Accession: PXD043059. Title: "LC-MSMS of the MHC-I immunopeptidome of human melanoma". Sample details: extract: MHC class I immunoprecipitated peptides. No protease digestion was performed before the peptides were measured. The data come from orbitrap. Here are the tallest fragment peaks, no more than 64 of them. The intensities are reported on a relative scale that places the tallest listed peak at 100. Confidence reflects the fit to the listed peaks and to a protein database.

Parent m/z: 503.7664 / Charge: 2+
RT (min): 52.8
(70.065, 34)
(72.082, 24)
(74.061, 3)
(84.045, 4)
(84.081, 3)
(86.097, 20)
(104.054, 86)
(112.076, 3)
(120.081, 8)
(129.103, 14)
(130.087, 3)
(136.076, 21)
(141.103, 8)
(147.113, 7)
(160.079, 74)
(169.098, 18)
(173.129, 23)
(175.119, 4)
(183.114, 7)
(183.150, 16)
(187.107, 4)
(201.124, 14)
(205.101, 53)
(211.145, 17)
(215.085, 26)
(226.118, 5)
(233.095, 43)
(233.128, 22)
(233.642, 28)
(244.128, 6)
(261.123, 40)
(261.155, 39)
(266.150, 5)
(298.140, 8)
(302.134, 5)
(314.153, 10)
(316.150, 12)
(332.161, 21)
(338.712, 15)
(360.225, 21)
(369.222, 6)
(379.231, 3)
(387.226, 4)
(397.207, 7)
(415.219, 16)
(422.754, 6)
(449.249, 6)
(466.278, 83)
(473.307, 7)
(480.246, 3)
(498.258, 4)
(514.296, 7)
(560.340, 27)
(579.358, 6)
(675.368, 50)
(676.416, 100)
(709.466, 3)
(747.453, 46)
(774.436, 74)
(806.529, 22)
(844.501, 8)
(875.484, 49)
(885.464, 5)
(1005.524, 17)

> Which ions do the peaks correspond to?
[(72.082, "imm. V"), (74.061, "imm. T"), (84.081, "imm. K-NH3"), (86.097, "imm. L/I"), (104.054, "imm. M"), (129.103, "y1-H2O"), (130.087, "y1-NH3"), (147.113, "y1"), (173.129, "TV-CO internal"), (183.114, "TV-H2O internal"), (201.124, "TV internal"), (205.101, "a2"), (215.085, "b2-H2O"), (233.095, "b2"), (244.128, "y2-NH3"), (261.155, "y2"), (298.140, "TVD-H2O internal"), (302.134, "VDS internal"), (314.153, "b3-H2O"), (316.150, "TVD internal"), (332.161, "b3"), (360.225, "y3"), (415.219, "VDSL internal"), (473.307, "y4"), (560.340, "y5"), (675.368, "y6"), (774.436, "y7"), (875.484, "y8")]

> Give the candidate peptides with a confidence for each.
MTVDSLVNK
Confidence: 0.99
Likely co-fragmented peptide: YPAPIPPPR (2+), giving y1 175.119, b2 261.123, y3 369.222, y4 466.278, y5 579.358, y6 676.416, y7 747.453, y8 844.501